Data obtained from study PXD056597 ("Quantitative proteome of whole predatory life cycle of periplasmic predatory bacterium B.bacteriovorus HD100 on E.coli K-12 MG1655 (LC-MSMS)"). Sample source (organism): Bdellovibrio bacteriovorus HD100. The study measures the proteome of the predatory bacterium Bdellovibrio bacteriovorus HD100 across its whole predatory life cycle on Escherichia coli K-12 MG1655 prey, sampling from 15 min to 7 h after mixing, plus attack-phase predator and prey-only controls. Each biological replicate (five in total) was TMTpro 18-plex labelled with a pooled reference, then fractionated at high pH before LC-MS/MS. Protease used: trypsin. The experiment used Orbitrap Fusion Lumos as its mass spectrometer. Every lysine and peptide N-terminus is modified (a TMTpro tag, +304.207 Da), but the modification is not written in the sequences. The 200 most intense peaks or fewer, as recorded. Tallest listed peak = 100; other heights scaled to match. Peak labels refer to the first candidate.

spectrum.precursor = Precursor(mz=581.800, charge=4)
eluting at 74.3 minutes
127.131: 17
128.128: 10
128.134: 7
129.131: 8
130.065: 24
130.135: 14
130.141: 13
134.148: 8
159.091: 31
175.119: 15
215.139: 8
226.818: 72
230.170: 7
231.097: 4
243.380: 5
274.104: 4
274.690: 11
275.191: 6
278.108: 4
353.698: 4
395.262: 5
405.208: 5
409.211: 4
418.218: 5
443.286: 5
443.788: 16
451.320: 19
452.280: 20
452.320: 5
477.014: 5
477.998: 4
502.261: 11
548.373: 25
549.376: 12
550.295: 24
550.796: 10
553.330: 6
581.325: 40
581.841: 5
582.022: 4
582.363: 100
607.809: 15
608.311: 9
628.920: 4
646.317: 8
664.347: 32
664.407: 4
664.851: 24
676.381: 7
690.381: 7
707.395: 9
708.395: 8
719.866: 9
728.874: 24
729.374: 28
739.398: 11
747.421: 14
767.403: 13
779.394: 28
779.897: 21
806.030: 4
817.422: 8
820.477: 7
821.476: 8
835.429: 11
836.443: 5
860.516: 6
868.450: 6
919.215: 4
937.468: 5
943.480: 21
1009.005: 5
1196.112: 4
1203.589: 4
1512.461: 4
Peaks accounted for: 664.347 y12++, 159.091 imm. W, 779.394 y14++, 729.374 y13++ 13C, 550.295 y10++, 728.874 y13++, 664.851 y12++ 13C, 779.897 y14++ 13C, 943.480 y9, 452.280 b1, 127.131 reporter ion, 607.809 y11++, 175.119 y1, 130.135 reporter ion, 130.141 reporter ion, 767.403 b3, 502.261 y4, 550.796 y10++ 13C, 128.128 reporter ion, 608.311 y11++ 13C, 719.866 y13-H2O++, 646.317 y6, 134.148 reporter ion, 129.131 reporter ion, 128.134 reporter ion, 553.330 a2, 868.450 b4, 405.208 y3, 231.097 int. TE
Proposed sequence: FEWTEIDRPSLGSPTER (very strong, 99%)
Formula: C97[13C]7H159N25[15N]2O33 | Bond coverage: 11 of 16 | Organism: Bdellovibrio bacteriovorus | Measured neutral mass: 2323.171 Da